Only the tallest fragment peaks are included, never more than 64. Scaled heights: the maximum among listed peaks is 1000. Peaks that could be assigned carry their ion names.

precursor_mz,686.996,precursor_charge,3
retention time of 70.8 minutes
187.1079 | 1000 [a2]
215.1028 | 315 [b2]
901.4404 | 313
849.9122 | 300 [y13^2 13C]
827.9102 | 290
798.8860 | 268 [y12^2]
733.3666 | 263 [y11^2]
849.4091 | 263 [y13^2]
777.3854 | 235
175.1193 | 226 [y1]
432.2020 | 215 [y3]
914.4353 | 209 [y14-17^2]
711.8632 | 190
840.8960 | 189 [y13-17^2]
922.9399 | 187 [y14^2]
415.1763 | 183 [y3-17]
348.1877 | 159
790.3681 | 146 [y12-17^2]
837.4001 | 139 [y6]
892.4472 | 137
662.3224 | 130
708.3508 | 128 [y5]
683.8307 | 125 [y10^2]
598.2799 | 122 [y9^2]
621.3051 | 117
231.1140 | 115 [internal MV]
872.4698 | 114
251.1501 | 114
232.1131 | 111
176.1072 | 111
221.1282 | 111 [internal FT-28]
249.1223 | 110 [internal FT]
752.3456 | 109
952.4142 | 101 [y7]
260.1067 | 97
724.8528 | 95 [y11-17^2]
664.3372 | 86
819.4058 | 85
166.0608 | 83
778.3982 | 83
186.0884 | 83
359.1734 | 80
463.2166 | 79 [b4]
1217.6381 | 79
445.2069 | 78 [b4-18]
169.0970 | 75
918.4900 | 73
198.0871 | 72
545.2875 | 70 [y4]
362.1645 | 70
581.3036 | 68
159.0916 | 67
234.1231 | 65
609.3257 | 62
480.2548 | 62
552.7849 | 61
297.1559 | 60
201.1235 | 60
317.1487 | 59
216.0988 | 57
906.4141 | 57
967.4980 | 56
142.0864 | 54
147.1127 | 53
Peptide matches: {"DVFTMVK[Carbamyl]SRDEYLPC[Carbamidomethyl]R": 0.90}
Modifications: carbamylation on K7 and carbamidomethylation on C15 | Molecular formula: C88H139N25O28S2 | Monoisotopic mass: 2057.9663 Da | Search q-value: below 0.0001 | Precursor neutral mass: 2057.966 Da

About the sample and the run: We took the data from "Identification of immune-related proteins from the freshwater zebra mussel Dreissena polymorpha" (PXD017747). Organism(s): Dreissena polymorpha. Enzyme: trypsin. What were the spectra measured on? Q Exactive HF.